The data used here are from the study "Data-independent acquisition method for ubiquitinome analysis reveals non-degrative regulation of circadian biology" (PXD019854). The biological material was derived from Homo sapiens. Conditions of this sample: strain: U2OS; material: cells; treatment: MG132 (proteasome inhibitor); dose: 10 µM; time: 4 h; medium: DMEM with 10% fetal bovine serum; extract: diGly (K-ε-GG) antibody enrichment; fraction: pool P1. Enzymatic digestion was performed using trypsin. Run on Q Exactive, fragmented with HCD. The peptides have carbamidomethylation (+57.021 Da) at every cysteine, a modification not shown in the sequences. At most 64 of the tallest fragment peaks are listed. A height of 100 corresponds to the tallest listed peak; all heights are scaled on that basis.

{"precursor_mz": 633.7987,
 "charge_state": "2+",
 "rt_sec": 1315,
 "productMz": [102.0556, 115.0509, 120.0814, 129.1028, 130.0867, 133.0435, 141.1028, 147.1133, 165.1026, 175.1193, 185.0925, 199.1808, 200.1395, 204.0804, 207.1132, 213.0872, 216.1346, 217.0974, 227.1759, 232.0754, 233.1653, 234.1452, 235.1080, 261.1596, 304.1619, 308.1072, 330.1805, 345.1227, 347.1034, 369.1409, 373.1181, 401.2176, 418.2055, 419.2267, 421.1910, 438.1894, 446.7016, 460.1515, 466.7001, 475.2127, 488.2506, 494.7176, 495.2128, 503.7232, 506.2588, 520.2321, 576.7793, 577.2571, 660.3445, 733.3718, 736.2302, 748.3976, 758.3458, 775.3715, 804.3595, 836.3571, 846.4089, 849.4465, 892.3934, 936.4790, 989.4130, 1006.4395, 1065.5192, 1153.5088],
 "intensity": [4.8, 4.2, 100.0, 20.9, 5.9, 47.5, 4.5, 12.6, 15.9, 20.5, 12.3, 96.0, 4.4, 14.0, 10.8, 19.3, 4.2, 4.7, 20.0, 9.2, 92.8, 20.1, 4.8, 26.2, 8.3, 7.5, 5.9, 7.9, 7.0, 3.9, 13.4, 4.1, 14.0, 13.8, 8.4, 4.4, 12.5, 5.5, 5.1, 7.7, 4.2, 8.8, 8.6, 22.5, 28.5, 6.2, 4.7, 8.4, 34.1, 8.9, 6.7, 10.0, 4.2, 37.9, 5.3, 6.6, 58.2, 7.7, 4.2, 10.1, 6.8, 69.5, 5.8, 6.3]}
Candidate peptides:
1. LFCADK(gg)NER (0.99)
Modified residues: a diglycine remnant of ubiquitin on K6
Elemental formula: C52H83N17O18S
Theoretical neutral mass: 1265.5823 Da
Bond coverage: 8 of 8
Protein match: Protein argonaute-1 (AGO1, Q9UL18)
Residues: 713-721
Residues whose order the peaks leave open: none
Fragment ions: 102.0556 = Imm-E, 120.0814 = Imm-F, 133.0435 = Imm-C(cam), 175.1193 = y1, 204.0804 = int(CA-CO), 232.0754 = int(CA), 233.1653 = a2, 261.1596 = b2, 304.1619 = y2, 308.1072 = int(FC), 347.1034 = int(CAD), 418.2055 = y3, 421.1910 = b3, 494.7176 = y7-H2O++, 495.2128 = y7-NH3++, 503.7232 = y7++, 577.2571 = y8++, 660.3445 = y4, 758.3458 = y5-NH3, 775.3715 = y5, 846.4089 = y6, 989.4130 = y7-NH3, 1006.4395 = y7, 1153.5088 = y8